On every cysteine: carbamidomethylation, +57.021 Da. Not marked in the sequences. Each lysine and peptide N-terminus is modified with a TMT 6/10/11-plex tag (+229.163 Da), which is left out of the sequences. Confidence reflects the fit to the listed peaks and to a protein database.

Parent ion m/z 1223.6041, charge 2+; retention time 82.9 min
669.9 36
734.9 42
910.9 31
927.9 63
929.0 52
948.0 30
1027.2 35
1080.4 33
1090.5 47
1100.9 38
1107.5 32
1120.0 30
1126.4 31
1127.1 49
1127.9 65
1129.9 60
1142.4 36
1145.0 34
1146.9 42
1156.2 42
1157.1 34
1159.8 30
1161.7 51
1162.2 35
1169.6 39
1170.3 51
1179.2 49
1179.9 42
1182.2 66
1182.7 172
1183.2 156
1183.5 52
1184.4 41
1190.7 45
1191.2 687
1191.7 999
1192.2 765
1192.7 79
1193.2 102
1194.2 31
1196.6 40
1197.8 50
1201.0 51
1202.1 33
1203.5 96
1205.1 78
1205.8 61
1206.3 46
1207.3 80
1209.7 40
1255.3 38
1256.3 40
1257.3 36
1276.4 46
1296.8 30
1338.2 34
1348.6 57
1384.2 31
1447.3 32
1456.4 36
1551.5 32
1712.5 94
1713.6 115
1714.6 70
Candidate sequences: not identified
Measured neutral mass: 2445.194 Da

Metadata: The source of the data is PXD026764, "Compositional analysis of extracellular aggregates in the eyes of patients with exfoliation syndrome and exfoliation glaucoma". Organism of origin: Homo sapiens. Capsules decellularized, lysed in SDS, S-trap trypsin digestion, TMT 11-plex labeling, pH 9 reversed-phase step elution by ACN percentage, then low-pH C18 nanoLC on Orbitrap Fusion with MS3 reporter detection. Sample details: material: lens capsule; fraction: 17% acetonitrile elution step. The sample was digested using trypsin. Which instrument and fragmentation? Orbitrap Fusion and CID. Fragment masses are of low resolution, good to about 0.5 m/z.